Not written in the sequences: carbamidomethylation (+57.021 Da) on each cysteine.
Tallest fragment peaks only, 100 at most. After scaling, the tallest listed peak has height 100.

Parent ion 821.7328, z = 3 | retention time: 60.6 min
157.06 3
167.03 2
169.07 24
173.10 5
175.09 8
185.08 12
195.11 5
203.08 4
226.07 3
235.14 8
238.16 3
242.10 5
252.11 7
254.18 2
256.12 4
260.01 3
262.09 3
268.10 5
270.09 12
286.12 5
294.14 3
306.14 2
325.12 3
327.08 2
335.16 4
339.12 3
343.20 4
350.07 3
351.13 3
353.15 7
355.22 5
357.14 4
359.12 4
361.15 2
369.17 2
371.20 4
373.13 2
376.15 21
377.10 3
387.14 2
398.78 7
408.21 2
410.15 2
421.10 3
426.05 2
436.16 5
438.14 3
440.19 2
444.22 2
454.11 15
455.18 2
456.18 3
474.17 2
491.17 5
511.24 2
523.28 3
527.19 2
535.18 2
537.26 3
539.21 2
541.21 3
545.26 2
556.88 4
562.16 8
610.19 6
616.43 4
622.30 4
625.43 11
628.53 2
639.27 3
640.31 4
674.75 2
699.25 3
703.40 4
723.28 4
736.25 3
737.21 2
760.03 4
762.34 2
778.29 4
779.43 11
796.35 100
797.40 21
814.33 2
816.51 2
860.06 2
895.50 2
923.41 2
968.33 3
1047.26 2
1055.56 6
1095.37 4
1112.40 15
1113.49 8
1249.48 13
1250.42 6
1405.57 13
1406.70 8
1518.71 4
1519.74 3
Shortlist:
  PATTTTTASLIGVHGSGDPHADNSR - 99%
Modifications: none | Chemical formula: C101H163N33O39 | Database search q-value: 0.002 | Precursor neutral mass: 2462.177 Da | Specificity: one end was not made by the enzyme | Residues the ladder does not order: P1-A2, G15-S16, G17-D18
Assigned peaks:
ion	m/z
y1	175.09
y2	262.09
y3	376.15
y4	491.17
y5	562.16
y6	699.25
y7	796.35
y9	968.33
y11	1112.40
y12	1249.48
y12²⁺	625.43
y13²⁺	674.75
y14	1405.57
y14²⁺	703.40
y15	1518.71
y16²⁺	816.51
y17²⁺	860.06
y18²⁺	895.50
b2	169.07
b3	270.09
b4	371.20
y1-H2O	157.06
y3-NH3	359.12
y4-NH3	474.17
y7-H2O	778.29
y7-NH3	779.43
y11-NH3	1095.37
b3-H2O	252.11
b4-H2O	353.15
b5-H2O	454.11
b9-H2O	814.33
a3	242.10
y3 13C	377.10
b5-H2O 13C	455.18
y7 13C	797.40
y11 13C	1113.49
y12 13C	1250.42
y14 13C	1406.70
y15 13C	1519.74

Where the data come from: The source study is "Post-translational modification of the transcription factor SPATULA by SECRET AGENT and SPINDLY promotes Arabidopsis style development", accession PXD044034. Sample species: Arabidopsis thaliana. Digest: trypsin. Acquired on Orbitrap Fusion with HCD. Fragment masses are of low resolution, good to about 0.5 m/z.